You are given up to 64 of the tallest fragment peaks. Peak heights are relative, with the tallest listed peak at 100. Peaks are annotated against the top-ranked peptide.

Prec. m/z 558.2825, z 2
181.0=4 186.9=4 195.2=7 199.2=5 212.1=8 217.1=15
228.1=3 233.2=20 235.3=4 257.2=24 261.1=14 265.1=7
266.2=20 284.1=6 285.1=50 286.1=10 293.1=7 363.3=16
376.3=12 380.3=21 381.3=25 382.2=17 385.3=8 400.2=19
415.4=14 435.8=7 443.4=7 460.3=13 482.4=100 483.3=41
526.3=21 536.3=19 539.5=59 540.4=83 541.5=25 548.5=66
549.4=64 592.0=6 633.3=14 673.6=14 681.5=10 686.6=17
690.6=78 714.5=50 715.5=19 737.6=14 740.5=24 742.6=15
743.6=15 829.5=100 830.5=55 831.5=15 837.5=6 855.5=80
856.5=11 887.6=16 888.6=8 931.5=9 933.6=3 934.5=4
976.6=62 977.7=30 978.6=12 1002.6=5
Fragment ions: {"y1": 181.0, "y4": 483.3, "y6": 740.5, "y7": 855.5, "y8": 1002.6, "b2": 261.1, "b3": 376.3, "b5": 633.3, "y5-H2O": 536.3, "y7-H2O": 837.5, "a2": 233.2, "y7 isotope": 856.5}
Rank 1: LFDWANTSR[+6.0201]
Est. probability: 98%
Other contenders: none found
Monoisotopic mass: 1114.5503 Da; Error: +0.1 ppm; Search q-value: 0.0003; Stretches of unproven order: W4-A5, N6-S8

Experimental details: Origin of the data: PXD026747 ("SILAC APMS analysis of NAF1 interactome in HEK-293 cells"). Sample from Homo sapiens. The protease used was trypsin. Data acquired on LTQ Orbitrap Elite. Fragment m/z values are accurate only to about 0.5.